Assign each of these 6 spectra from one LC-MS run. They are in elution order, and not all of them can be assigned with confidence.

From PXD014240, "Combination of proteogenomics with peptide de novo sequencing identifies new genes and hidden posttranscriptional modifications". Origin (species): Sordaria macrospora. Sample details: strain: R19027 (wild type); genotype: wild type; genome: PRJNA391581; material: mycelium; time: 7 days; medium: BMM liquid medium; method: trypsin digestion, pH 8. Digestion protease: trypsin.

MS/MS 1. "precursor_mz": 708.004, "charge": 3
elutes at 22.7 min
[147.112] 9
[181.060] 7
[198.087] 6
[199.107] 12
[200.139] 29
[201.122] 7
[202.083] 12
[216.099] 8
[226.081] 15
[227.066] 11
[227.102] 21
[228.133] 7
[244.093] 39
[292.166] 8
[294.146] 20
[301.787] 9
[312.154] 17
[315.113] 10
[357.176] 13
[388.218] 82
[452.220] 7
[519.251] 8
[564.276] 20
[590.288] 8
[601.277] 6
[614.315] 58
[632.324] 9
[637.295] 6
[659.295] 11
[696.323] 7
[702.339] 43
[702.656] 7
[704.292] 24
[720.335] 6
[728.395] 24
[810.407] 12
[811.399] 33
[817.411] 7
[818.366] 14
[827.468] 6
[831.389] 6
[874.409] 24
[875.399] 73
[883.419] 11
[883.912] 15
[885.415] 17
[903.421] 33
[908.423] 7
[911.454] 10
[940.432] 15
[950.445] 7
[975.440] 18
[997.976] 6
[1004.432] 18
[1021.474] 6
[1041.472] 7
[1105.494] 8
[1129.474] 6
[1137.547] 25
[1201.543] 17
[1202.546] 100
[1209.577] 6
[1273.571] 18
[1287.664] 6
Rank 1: QDISNYKAPETGDASHLM(+15.99)K picked at isotope +1
P(correct): 0.90
Matched intensity: 36%
Peak assignments:
- 147.112: y1
- 216.099: a2
- 226.081: b2-H2O
- 227.066: b2-NH3
- 244.093: b2
- 294.146: y2
- 357.176: b3
- 452.220: b8-NH3++
- 601.277: y11++
- 704.292: b6-NH3
- 810.407: y8-CH4SO
- 831.389: b7-H2O
- 874.409: y8
- 903.421: b8-NH3
- 911.454: y9-CH4SO
- 975.440: y9
- 1137.547: y11-CH4SO
- 1201.543: y11
- 1202.546: y11 13C

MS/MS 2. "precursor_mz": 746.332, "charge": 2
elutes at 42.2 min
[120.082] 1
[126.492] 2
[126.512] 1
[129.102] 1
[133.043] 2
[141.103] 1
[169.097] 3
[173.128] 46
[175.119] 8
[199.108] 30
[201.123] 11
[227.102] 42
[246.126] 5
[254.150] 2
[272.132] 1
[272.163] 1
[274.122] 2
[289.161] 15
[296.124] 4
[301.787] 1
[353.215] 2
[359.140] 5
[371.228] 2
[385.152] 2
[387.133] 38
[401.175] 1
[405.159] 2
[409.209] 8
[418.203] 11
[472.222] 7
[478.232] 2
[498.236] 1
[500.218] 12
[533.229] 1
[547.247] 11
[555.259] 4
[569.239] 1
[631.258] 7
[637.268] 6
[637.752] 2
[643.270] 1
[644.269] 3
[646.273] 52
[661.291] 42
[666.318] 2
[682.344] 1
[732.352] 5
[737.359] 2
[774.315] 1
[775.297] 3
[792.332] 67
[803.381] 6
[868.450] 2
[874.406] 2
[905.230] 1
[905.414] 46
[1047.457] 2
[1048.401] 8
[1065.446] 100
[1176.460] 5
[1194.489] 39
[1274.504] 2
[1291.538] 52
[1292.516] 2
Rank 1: SLPEC(+57.02)LMNEENR
P(correct): 0.99
Matched intensity: 89%
Peak assignments:
- 133.043: Imm-C(cam)
- 173.128: a2
- 175.119: y1
- 199.108: internal PE-CO
- 201.123: b2
- 227.102: internal PE
- 246.126: internal C(+57.02)L-CO
- 272.132: y2-NH3
- 274.122: internal C(+57.02)L
- 289.161: y2
- 387.133: internal PEC(+57.02)
- 401.175: y3-NH3
- 405.159: internal C(+57.02)LM
- 409.209: b4-H2O
- 418.203: y3
- 500.218: internal LPEC(+57.02)
- 533.229: y8++
- 547.247: y4
- 569.239: b5-H2O
- 631.258: internal PEC(+57.02)LM
- 637.268: y10-H2O++
- 644.269: y5-NH3
- 646.273: y10++
- 661.291: y5
- 774.315: y6-H2O
- 775.297: y6-NH3
- 792.332: y6
- 905.414: y7
- 1065.446: y8
- 1194.489: y9
- 1274.504: y10-NH3
- 1291.538: y10

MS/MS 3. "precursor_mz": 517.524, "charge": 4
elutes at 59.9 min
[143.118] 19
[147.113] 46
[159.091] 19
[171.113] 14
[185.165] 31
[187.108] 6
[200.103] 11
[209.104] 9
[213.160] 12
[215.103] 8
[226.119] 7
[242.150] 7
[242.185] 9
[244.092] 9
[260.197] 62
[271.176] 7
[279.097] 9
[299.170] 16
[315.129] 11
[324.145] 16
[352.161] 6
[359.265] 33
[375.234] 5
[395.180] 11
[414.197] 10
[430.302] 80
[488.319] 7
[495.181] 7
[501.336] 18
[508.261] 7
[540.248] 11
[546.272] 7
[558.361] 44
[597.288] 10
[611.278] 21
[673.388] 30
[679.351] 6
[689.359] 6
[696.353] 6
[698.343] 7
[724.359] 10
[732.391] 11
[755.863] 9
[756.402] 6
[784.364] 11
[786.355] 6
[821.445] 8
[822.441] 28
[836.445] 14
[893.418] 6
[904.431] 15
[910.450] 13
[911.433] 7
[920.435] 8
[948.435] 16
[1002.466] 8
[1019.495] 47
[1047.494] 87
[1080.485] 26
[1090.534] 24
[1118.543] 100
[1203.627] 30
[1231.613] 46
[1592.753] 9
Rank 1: VDKD(-18.01)GNIWHALYDGAAVIK
P(correct): 0.75
Could also be: VD(-18.01)KDGNIWHALYDGAAVIK (prob. 0.10)
Peak assignments (top candidate):
- 143.118: internal AV-CO
- 147.113: y1
- 159.091: Imm-W
- 171.113: internal AV
- 185.165: internal VI-CO
- 187.108: a2
- 200.103: internal GAA
- 209.104: internal HA
- 213.160: internal VI
- 215.103: b2
- 226.119: internal KD(-18.01)
- 242.150: internal AAV
- 242.185: y2-H2O
- 244.092: internal DGA
- 260.197: y2
- 279.097: internal YD
- 299.170: internal GAAV
- 315.129: internal DGAA
- 324.145: internal WH
- 359.265: y3
- 395.180: internal WHA
- 430.302: y4
- 501.336: y5
- 558.361: y6
- 611.278: b6
- 673.388: y7
- 724.359: b7
- 836.445: y8
- 893.418: b8-NH3
- 904.431: b17++
- 910.450: b8
- 1047.494: b9
- 1118.543: b10
- 1203.627: a11
- 1231.613: b11

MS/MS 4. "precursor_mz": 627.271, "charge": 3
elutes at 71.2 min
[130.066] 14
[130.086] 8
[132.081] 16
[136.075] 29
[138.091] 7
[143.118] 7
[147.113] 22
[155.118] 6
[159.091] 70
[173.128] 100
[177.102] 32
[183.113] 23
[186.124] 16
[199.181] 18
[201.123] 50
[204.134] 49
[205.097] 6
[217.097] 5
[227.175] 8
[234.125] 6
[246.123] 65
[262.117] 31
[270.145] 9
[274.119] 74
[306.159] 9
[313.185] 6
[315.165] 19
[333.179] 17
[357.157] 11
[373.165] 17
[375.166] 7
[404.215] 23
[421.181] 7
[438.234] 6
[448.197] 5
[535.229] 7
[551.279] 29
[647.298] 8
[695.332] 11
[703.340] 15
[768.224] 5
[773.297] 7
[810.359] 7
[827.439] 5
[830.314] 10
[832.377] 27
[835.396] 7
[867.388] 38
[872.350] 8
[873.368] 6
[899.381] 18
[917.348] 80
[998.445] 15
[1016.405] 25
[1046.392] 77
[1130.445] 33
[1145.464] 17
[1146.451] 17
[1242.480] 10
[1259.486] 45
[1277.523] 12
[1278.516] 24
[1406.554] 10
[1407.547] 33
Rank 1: VTSWFNVSC(+305.07)FAEGK
P(correct): 0.90
Matched intensity: 57%
Peak assignments:
- 130.086: y1-NH3
- 147.113: y1
- 159.091: Imm-W
- 173.128: a2
- 183.113: b2-H2O
- 186.124: y2-H2O
- 201.123: b2
- 204.134: y2
- 234.125: internal FN-CO
- 246.123: internal SW-CO
- 262.117: internal FN
- 270.145: b3-H2O
- 274.119: internal SW
- 315.165: y3-H2O
- 333.179: y3
- 357.157: internal TSW-H2O
- 375.166: internal TSW
- 404.215: y4
- 448.197: internal WFN
- 535.229: internal SWFN
- 551.279: y5
- 1046.392: y7
- 1145.464: y8
- 1242.480: y9-NH3
- 1259.486: y9
- 1406.554: y10

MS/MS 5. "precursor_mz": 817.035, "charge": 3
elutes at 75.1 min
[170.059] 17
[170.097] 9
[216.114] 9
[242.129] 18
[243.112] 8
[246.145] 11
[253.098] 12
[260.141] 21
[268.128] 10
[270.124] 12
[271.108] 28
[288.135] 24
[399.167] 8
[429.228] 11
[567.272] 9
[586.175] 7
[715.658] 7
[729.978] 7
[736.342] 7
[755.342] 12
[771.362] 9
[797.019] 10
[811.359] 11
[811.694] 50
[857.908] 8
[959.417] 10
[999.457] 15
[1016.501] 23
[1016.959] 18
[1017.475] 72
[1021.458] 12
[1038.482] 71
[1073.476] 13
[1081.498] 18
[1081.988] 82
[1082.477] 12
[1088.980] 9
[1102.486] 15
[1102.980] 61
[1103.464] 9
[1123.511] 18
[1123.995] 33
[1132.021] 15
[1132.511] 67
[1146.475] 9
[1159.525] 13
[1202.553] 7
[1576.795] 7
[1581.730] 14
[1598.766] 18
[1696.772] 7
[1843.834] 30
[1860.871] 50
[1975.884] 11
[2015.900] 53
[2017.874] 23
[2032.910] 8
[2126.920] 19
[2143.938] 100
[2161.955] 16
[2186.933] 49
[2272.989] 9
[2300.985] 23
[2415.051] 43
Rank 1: WTEGDFDKVFADGREELGEIN with a sodium ion in place of a proton (+21.982 Da); the site is not settled
P(correct): 0.40
Peak assignments:
- 246.145: y2
- 260.141: a2
- 270.124: b2-H2O
- 288.135: b2
- 399.167: b3-H2O
- 811.359: p-NH3+++
- 1016.959: y18++
- 1021.458: y9-NH3
- 1038.482: y9
- 1081.498: y19++
- 1102.486: b19++
- 1123.511: y20-NH3++
- 1132.021: y20++
- 1581.730: y14-NH3
- 1598.766: y14
- 1696.772: y15-NH3
- 1843.834: y16-NH3
- 1860.871: y16
- 1975.884: y17
- 2015.900: y18-NH3
- 2017.874: b17
- 2032.910: y18
- 2143.938: y19-H2O
- 2161.955: y19
- 2186.933: b19-NH3

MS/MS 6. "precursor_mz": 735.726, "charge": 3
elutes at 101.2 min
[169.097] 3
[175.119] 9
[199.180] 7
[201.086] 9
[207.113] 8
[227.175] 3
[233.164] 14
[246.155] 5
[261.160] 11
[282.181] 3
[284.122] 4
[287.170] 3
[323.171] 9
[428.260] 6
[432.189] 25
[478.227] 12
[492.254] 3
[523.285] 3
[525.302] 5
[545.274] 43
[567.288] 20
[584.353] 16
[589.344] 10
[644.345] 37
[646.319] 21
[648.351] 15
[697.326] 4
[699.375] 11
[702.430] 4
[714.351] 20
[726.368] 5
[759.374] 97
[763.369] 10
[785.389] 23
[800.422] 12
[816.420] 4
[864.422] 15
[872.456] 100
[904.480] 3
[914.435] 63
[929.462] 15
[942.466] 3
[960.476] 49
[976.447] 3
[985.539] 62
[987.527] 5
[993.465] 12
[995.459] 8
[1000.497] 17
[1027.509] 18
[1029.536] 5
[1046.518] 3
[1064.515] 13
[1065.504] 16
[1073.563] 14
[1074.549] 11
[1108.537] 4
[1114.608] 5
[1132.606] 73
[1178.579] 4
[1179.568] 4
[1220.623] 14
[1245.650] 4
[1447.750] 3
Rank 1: SFKDPAIGSGIFLLDVLN(-17.03)GMK
P(correct): 0.70
Peak assignments:
- 169.097: internal PA
- 199.180: internal LL-CO
- 207.113: a2
- 227.175: internal LL
- 233.164: internal IF-CO
- 261.160: internal IF
- 282.181: internal PAI
- 284.122: internal DPA
- 432.189: y4
- 478.227: b4
- 545.274: y5
- 644.345: y6
- 646.319: b6
- 759.374: y7
- 816.420: b8
- 872.456: y8
- 942.466: b10-H2O
- 960.476: b10
- 985.539: y9
- 1073.563: b11
- 1114.608: y10-H2O
- 1132.606: y10
- 1220.623: b12